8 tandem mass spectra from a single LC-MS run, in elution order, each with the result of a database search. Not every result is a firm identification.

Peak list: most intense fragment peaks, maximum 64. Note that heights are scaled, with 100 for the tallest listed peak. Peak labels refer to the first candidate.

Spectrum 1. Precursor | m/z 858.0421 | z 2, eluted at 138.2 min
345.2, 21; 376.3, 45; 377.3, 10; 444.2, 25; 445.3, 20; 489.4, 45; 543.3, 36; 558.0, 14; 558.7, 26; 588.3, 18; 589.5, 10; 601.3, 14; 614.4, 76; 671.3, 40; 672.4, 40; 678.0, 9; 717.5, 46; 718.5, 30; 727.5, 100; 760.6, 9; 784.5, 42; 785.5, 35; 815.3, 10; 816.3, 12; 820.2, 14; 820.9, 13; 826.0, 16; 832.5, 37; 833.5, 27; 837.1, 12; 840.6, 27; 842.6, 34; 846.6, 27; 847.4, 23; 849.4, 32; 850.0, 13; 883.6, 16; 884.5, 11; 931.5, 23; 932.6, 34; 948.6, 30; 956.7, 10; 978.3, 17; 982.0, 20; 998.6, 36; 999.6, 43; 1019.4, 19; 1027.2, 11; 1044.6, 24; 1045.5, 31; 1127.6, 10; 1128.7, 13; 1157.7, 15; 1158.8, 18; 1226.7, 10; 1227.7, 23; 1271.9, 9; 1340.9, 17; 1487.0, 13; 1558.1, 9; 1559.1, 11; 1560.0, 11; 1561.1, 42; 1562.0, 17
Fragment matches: 376.3 -> y1 +K(tmt), 489.4 -> y2 +L, 588.3 -> y3 +V, 717.5 -> y4 +E, 832.5 -> y5 +D, 931.5 -> y6 +V, 1044.6 -> y7 +L, 1157.7 -> y8 +L, 445.3 -> b2 +(tmt)-SQ, 671.3 -> b4 +LL, 784.5 -> b5 +L, 883.6 -> b6 +V, 998.6 -> b7 +D, 1127.6 -> b8 +E, 1226.7 -> b9 +V, 849.4 -> p-H2O++, 377.3 -> y1 M+1, 884.5 -> b6 M+1
Peptide: (tmt)-SQLLLVDEVLK(tmt) [secure, 99%]
Monoisotopic mass: 1714.0646 Da
Protein match: T-complex protein 1 subunit zeta 2 (PAPYR_10494, A0ABQ8U8P9)

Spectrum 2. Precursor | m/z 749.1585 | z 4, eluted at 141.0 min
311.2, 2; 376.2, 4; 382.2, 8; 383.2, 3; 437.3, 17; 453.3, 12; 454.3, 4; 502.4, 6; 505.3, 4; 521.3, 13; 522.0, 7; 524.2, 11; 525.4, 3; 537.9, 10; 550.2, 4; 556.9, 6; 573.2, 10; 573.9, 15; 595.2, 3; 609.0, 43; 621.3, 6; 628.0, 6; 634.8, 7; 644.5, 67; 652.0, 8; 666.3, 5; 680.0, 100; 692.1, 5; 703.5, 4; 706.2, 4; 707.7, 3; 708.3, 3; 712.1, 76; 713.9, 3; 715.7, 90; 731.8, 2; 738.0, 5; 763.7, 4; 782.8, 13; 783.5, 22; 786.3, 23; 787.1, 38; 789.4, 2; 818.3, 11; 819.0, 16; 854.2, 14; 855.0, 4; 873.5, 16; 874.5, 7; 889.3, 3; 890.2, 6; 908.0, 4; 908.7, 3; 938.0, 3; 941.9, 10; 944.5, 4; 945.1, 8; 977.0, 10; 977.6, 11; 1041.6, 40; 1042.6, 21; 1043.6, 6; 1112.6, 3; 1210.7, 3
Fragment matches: 376.2 -> y1 +K(tmt), 505.3 -> y2 +E, 873.5 -> y6, 437.3 -> y6++, 944.5 -> y7 +A, 1041.6 -> y8 +P, 521.3 -> y8++, 1112.6 -> y9 +A, 712.1 -> y13++, 782.8 -> y15++ +AA, 818.3 -> y16++ +A, 854.2 -> y17++ +A, 537.9 -> b9++, 609.0 -> b11++ +AA, 680.0 -> b13++ +AA, 715.7 -> b14++ +A, 786.3 -> b16++ +AA, 941.9 -> b20++, 977.0 -> b21++ +A, 382.2 -> b2-H2O, 644.5 -> b12++ or b4-NH3, 874.5 -> y6 M+1, 1042.6 -> y8 M+1
Peptide: (tmt)-GLNFEAAAAAAAAAAAPAAAAPAPAAEEK(tmt) [probable, 90%]
Monoisotopic mass: 2992.6024 Da
Protein match: Nascent polypeptide-associated complex subunit beta (PAPYR_10044, A0ABQ8U6W8)

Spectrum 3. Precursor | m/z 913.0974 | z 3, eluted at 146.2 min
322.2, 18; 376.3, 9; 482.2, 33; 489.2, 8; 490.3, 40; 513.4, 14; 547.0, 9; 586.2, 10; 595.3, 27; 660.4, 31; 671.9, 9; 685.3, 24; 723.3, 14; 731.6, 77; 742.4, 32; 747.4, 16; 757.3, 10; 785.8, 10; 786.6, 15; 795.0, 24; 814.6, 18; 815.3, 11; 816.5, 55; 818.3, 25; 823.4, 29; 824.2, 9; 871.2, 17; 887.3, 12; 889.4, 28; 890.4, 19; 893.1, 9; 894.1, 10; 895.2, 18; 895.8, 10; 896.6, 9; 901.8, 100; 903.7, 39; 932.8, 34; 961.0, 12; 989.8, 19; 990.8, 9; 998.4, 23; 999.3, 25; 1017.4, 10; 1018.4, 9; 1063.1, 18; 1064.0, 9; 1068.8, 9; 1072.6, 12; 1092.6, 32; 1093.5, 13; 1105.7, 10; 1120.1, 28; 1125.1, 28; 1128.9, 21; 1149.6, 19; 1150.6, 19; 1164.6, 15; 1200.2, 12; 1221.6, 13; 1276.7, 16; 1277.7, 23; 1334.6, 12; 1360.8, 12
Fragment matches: 322.2 -> y2 +FR, 482.2 -> y3 +C(cam), 595.3 -> y4 +L, 742.4 -> y5 +F, 889.4 -> y6 +F, 1276.7 -> y10, 795.0 -> y13++ +PNT, 823.4 -> y14++ +G, 903.7 -> y15++ +C(cam), 513.4 -> b3 +(tmt)-GIL, 747.4 -> b5 +SM(ox), 1092.6 -> b8 +ANC(cam), 1149.6 -> b9 +G, 1360.8 -> b11 +PN, 731.6 -> b12++ +T, 998.4 -> b17++, 671.9 -> b11-H2O++, 1063.1 -> b18-H2O++, 890.4 -> y6 M+1, 1093.5 -> b8 M+1
Peptide: (tmt)-GILSM(ox)ANC(cam)GPNTNGSQ(deam)FFLC(cam)FR [uncertain, 55%] or (tmt)-GILSM(ox)ANC(cam)GPNTN(deam)GSQFFLC(cam)FR [uncertain, 40%]
Too few site-determining ions to place the modification firmly.
Protein match: peptidylprolyl isomerase (PAPYR_6944, A0ABQ8UJG5)

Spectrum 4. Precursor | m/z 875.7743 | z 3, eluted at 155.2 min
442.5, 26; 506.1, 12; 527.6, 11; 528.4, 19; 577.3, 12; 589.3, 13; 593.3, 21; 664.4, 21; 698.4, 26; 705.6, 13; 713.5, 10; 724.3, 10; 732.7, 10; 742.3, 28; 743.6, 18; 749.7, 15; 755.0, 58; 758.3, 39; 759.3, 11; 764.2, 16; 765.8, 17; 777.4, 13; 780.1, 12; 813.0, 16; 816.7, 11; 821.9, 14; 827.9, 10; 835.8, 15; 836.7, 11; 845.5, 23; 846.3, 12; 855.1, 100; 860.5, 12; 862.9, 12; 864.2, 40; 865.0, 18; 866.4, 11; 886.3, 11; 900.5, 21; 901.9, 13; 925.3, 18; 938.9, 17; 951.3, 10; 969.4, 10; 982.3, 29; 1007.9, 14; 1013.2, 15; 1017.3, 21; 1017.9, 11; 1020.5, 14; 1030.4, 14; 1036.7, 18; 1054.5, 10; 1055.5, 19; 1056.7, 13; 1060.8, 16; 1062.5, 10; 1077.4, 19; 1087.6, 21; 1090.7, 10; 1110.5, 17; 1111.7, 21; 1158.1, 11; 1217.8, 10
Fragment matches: 506.1 -> y4, 593.3 -> y5 +S, 664.4 -> y6 +A, 1110.5 -> y10, 528.4 -> b3 +(tmt)-QVA, 900.5 -> b7, 758.3 -> b13++, 1017.3 -> b18++, 1060.8 -> b19++ +S, 1055.5 -> b9-NH3, 777.4 -> y7 or y14++, 1056.7 -> b9-NH3 M+1
Peptide: (tmt)-QVATISAN(deam)GDTNIGEFIASAMER [favoured, 70%] or (tmt)-QVATISANGDTN(deam)IGEFIASAMER [outside chance, 10%]
Too few site-determining ions to place the modification firmly.

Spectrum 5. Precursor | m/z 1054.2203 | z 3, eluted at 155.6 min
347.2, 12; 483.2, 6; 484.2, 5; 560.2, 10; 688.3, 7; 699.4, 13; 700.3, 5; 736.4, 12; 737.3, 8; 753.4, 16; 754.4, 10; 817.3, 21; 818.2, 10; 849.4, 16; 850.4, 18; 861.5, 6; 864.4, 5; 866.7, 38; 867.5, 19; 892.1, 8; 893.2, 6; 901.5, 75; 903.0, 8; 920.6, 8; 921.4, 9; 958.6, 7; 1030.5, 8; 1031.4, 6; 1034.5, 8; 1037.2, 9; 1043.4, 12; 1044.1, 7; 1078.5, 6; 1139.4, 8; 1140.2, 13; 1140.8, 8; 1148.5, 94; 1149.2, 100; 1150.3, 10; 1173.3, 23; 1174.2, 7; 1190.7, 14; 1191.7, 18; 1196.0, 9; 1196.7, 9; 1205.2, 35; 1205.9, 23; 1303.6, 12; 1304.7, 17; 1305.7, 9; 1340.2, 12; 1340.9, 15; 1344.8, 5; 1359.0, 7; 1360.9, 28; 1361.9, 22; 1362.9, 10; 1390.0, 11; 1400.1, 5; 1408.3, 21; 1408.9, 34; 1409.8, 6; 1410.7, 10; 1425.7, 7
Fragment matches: 347.2 -> y3 +GDR, 560.2 -> y5 +NV, 688.3 -> y6 +Q, 817.3 -> y7 +E, 1030.5 -> y9 +NV, 1190.7 -> y10 +C(cam), 1303.6 -> y11 +I, 1043.4 -> y19++, 1148.5 -> y21++ +PI, 483.2 -> b5, 753.4 -> b8 +GNV, 866.7 -> b9 +L, 1360.9 -> b14, 892.1 -> y16-H2O++, 920.6 -> b19-H2O++, 754.4 -> b8 M+1, 818.2 -> y7 M+1, 867.5 -> b9 M+1, 1031.4 -> y9 M+1, 1361.9 -> b14 M+1
Peptide: AQLAVGNVLPIGNLPEGTIIC(cam)NVEQNVGDR [probable, 90%]
Monoisotopic mass: 3159.6346 Da
Protein match: 60S ribosomal protein L8-3 (PAPYR_2809, A0ABQ8UP62)

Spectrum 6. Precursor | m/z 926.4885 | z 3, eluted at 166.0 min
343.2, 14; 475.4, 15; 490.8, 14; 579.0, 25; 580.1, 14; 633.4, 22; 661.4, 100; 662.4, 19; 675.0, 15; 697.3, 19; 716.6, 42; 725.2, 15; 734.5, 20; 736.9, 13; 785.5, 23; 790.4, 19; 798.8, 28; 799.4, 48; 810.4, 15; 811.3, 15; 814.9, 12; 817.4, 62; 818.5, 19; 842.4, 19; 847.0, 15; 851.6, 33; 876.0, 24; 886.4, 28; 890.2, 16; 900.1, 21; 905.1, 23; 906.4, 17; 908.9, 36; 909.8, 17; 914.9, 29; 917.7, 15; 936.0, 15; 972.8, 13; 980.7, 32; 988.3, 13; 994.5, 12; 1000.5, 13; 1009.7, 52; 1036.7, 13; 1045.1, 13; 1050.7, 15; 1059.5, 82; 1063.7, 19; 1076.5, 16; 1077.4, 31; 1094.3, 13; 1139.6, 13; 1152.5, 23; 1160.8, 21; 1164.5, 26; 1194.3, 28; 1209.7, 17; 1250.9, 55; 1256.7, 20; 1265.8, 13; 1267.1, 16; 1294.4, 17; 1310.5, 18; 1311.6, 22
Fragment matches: 475.4 -> y4, 661.4 -> y5 +W, 817.4 -> y7 +GV, 1076.5 -> y9 +C(cam)V, 1310.5 -> y11 +FS, 785.5 -> y14++ +GTT, 343.2 -> b1 +(tmt)-I, 810.4 -> b6, 980.7 -> b8 +GI, 1265.8 -> b11 +DLG, 734.5 -> b13++ +TT, 851.6 -> b15++ +FS, 1009.7 -> b18++ +C(cam)VG, 1152.5 -> b20++ +VW, 675.0 -> b12-H2O++, 697.3 -> b5 or y12-H2O++, 799.4 -> y7-H2O or b14-H2O++, 1059.5 -> b19++ or y9-NH3, 662.4 -> y5 M+1, 818.5 -> y7 M+1
Peptide: (tmt)-ITGPVIGIDLGTTFSC(cam)VGVWQN(deam)GR [favoured, 70%] or (tmt)-ITGPVIGIDLGTTFSC(cam)VGVWQ(deam)NGR [outside chance, 15%]
Too few site-determining ions to place the modification firmly.
Protein match: Luminal-binding protein 4 (PAPYR_3039, A0ABQ8UTB7)

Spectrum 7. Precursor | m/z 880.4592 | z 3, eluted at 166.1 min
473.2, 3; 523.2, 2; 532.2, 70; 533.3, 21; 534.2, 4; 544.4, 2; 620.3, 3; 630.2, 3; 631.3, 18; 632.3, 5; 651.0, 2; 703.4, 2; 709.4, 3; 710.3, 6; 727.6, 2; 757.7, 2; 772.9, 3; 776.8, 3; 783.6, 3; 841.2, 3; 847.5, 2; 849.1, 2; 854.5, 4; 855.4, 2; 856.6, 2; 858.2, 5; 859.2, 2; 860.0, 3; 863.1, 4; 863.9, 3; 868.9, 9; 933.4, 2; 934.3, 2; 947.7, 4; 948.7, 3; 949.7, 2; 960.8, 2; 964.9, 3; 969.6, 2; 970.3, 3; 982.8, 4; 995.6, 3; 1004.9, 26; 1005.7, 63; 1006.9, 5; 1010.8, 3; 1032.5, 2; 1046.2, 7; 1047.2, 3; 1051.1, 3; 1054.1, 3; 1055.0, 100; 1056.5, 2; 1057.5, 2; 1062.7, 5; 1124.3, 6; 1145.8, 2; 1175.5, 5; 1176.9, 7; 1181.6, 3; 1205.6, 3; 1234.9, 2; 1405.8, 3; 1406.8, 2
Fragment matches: 532.2 -> y4, 631.3 -> y5 +V, 620.3 -> b4, 1004.9 -> b16++, 1055.0 -> b17++ +V, 533.3 -> y4 M+1, 632.3 -> y5 M+1
Peptide: (tmt)-FDGALN(deam)VDITEFQTNLVPYPR [favoured, 80%]

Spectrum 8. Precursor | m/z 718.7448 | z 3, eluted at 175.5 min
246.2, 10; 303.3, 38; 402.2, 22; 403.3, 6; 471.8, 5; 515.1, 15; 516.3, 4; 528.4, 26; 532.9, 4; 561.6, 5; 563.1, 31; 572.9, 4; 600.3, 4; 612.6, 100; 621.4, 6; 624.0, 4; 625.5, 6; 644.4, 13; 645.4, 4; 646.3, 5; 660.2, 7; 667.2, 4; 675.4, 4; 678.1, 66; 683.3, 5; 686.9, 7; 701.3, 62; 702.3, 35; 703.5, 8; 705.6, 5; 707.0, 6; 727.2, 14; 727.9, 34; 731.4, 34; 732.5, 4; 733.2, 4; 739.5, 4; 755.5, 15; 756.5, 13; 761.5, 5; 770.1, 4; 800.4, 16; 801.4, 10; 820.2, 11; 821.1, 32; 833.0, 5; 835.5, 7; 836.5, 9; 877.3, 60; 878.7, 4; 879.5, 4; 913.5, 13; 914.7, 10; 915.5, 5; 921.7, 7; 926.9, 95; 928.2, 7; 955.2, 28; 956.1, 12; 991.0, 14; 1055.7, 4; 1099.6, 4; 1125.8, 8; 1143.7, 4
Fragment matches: 246.2 -> y2 +AR, 303.3 -> y3 +G, 402.2 -> y4 +V, 515.1 -> y5 +L, 644.4 -> y6 +E, 701.3 -> y7 +G, 800.4 -> y8 +V, 913.5 -> y9 +L, 1099.6 -> y11 +SV, 833.0 -> y17++, 731.4 -> b5, 1055.7 -> b8 +PNL, 528.4 -> b8++, 621.4 -> b10++ +SV, 678.1 -> b11++ +L, 727.9 -> b12++ +V, 820.2 -> b14++ +GE, 877.3 -> b15++ +L, 926.9 -> b16++ +V, 955.2 -> b17++ +G, 991.0 -> b18++ +A, 683.3 -> y7-H2O, 563.1 -> b9-H2O++, 612.6 -> b10-H2O++, 403.3 -> y4 M+1, 516.3 -> y5 M+1, 645.4 -> y6 M+1, 702.3 -> y7 M+1, 732.5 -> b5 M+1, 801.4 -> y8 M+1, 914.7 -> y9 M+1
Peptide: (tmt)-MQ(deam)AVAPNLSVLVGELVGAR [probable, 95%]
Monoisotopic mass: 2153.2081 Da
Protein match: Nucleolar protein 58 (PAPYR_4660, A0ABQ8URK7)

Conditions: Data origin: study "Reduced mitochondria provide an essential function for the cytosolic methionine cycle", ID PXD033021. The sample comes from Paratrimastix pyriformis. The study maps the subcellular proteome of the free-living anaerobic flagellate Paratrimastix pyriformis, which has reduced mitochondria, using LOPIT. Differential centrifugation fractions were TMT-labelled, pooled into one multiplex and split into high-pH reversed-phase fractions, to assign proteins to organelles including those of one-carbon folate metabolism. Conditions of this sample: material: cells; tmt channels: differential centrifugation subcellular fractions (LOPIT). Digestion: trypsin. Acquisition details: instrument Orbitrap Fusion, fragmentation CID. Fragment tolerance: 0.5 m/z.